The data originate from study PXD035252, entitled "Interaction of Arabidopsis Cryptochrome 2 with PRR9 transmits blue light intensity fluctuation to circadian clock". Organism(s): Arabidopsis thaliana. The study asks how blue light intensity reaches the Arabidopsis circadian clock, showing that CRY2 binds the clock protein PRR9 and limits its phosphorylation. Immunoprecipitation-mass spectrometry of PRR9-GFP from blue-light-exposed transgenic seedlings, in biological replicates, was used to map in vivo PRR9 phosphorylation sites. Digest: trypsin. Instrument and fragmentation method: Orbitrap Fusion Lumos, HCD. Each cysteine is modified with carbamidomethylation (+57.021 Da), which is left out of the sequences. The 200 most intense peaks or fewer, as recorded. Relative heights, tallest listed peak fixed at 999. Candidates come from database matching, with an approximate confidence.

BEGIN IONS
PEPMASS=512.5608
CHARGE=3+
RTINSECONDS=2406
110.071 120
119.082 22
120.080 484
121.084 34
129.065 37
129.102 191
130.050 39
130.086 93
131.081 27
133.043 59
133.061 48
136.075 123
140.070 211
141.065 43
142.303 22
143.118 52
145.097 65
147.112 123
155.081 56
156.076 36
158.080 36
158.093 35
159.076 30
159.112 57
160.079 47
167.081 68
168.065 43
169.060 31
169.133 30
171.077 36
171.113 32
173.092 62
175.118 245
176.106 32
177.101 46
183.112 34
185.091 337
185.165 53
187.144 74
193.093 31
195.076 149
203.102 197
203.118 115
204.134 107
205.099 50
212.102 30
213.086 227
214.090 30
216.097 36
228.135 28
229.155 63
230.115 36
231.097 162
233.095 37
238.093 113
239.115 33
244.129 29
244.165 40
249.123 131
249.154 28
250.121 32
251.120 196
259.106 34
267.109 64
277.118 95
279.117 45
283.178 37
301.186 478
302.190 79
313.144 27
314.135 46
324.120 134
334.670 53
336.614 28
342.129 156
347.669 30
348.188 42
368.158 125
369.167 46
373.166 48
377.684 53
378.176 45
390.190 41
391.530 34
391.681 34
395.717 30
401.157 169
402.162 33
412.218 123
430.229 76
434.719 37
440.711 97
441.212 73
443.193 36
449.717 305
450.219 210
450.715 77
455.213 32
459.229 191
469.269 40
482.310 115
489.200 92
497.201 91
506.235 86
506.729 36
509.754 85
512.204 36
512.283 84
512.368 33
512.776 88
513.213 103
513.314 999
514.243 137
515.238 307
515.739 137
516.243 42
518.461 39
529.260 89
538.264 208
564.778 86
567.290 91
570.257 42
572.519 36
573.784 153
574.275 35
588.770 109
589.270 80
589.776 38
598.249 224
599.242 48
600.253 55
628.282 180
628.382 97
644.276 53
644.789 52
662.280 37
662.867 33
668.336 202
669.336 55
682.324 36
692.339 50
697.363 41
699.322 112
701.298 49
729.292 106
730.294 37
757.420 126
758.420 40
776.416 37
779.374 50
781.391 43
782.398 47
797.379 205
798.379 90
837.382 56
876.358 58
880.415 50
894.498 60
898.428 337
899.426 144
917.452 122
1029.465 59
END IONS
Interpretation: ETEFMTETHEPGK - 99%
Modifications: none
Chemical formula: C65H98N16O25S
Theoretical neutral mass: 1534.6610 Da
Explained intensity: 45%
Bond coverage: 11 of 12
Protein: Oleosin 20.3 kDa (OL2, Q42431)
Location: 174-186
Taxon: Arabidopsis thaliana
Observed mass: 1534.661 Da
Stretches of unproven order: E1-T2
Fragment matches: 110.071 -> imm(H); 120.080 -> imm(F); 121.084 -> imm(F) isotope; 129.102 -> y1-H2O; 130.086 -> y1-NH3; 147.112 -> y1; 155.081 -> PG internal; 203.102 -> a2; 204.134 -> y2; 205.099 -> MT-CO internal; 213.086 -> b2-H2O; 214.090 -> b2-H2O isotope; 231.097 -> b2; 233.095 -> MT internal; 239.115 -> TH internal; 249.123 -> EF-CO internal; 251.120 -> FM-CO internal; 259.106 -> EF-H2O internal; 267.109 -> HE internal; 277.118 -> EF internal; 279.117 -> FM internal; 283.178 -> y3-H2O; 301.186 -> y3; 302.190 -> y3 isotope; 334.670 -> y6++; 342.129 -> b3-H2O; 368.158 -> ETH internal; 390.190 -> y7-H2O++; 412.218 -> y4-H2O; 430.229 -> y4; 440.711 -> y8-H2O++; 441.212 -> y8-H2O++ isotope; 449.717 -> y8++; 450.219 -> y8++ isotope; 489.200 -> b4-H2O; 497.201 -> ETHE internal; 506.235 -> y9-H2O++; 515.238 -> y9++; 515.739 -> y9++ isotope; 516.243 -> y9++ 2nd isotope; 567.290 -> y5; 588.770 -> y10++; 589.270 -> y10++ isotope; 589.776 -> y10++ 2nd isotope; 668.336 -> y6; 669.336 -> y6 isotope; 779.374 -> y7-H2O; 797.379 -> y7; 798.379 -> y7 isotope; 880.415 -> y8-H2O; 898.428 -> y8; 899.426 -> y8 isotope; 1029.465 -> y9